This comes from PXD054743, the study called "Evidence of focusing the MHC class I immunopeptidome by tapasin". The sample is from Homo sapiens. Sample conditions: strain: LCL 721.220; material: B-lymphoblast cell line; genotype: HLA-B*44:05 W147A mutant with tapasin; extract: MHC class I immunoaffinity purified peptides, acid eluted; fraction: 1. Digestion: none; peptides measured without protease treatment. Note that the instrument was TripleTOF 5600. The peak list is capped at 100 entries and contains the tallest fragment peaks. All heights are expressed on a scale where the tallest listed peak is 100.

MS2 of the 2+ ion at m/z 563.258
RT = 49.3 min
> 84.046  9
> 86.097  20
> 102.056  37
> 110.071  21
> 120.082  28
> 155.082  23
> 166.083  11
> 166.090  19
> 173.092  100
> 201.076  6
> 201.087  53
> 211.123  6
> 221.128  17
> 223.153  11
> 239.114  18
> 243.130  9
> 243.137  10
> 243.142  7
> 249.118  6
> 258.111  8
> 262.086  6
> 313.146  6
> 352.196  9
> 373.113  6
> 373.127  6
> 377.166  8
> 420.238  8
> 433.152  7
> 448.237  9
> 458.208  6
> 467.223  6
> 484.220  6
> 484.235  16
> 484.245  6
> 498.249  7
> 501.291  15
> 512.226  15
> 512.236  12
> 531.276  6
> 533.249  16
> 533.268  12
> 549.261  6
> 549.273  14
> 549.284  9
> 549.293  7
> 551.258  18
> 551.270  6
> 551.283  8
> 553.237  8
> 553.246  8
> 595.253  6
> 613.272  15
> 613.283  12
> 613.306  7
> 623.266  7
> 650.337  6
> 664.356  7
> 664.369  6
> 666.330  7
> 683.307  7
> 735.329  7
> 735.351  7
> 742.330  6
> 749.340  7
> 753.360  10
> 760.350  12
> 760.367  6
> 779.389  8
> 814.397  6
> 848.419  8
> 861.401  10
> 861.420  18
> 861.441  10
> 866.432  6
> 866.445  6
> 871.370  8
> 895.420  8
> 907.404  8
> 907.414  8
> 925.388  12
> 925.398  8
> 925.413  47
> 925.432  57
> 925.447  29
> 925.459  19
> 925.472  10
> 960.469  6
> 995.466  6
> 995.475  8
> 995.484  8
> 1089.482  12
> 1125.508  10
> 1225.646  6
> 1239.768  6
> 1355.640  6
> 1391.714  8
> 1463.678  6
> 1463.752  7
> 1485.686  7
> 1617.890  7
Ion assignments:
173.092,a2
925.432,y8
201.087,b2
102.056,imm. E
120.082,imm. F
110.071,imm. H
86.097,imm. L/I
551.258,y4
533.249,y4-H2O
166.083,y1
1125.508,p
84.046,imm. E-H2O
907.414,y8-H2O
258.111,b3
664.356,y5
262.086,int(GGM[+15.9949])
Candidates, best first:
  AEGGM[+15.9949]LHTFF [very strong]
Modified residues: oxidation on M5
Formula: C51H72N12O15S
Matched intensity: 34%
Bonds covered: 5 of 9
Protein match: Adenylate kinase 7 (AK7, Q96M32)
Residues: 220-229
Protein's organism: Homo sapiens
Neutral mass: 1124.501 Da